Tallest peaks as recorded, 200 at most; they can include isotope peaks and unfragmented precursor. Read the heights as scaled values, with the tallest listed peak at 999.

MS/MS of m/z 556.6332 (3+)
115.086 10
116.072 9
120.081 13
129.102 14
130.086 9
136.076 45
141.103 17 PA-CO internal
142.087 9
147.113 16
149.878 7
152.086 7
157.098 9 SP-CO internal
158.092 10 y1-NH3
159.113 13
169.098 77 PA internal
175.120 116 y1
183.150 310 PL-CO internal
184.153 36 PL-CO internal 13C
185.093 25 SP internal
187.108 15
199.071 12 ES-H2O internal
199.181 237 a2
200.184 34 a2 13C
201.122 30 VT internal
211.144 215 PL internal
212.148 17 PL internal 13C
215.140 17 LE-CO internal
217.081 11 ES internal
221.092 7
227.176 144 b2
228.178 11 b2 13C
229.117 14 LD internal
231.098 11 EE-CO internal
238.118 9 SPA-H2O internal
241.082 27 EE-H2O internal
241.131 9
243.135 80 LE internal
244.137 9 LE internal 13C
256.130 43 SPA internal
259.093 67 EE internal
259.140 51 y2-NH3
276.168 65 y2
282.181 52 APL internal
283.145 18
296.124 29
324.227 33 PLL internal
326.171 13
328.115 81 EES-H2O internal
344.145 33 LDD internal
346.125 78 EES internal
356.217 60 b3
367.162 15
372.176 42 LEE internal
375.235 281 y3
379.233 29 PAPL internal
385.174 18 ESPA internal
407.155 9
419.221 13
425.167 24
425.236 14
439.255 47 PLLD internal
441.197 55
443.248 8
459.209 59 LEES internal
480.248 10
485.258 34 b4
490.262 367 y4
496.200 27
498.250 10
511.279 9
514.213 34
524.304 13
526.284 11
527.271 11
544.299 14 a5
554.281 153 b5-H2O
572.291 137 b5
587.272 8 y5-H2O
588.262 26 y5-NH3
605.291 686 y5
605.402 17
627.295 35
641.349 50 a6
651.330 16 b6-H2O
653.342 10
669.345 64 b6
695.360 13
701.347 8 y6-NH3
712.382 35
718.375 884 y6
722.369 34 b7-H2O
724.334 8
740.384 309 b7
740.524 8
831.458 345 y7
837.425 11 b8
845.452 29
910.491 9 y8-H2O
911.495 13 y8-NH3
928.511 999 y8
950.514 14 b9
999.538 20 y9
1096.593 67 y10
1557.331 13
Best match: ILEESPAPLLDDVTR
Estimated probability: 0.99
Molecular formula: C73H122N18O26
Calculated monoisotopic mass: 1666.8778 Da
Protein match: Uncharacterized protein (SMACR_01282, A0A8S8ZXI4)
Protein's organism: Sordaria macrospora
Measured neutral mass: 1666.878 Da
Order taken from the database: none

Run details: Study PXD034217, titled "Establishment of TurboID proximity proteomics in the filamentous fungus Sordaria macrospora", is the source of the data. Organism(s): Sordaria macrospora. Enzyme: trypsin. Spectra from Q Exactive HF. Multiply charged fragments may be listed at their singly charged m/z, since the data were charge-deconvoluted.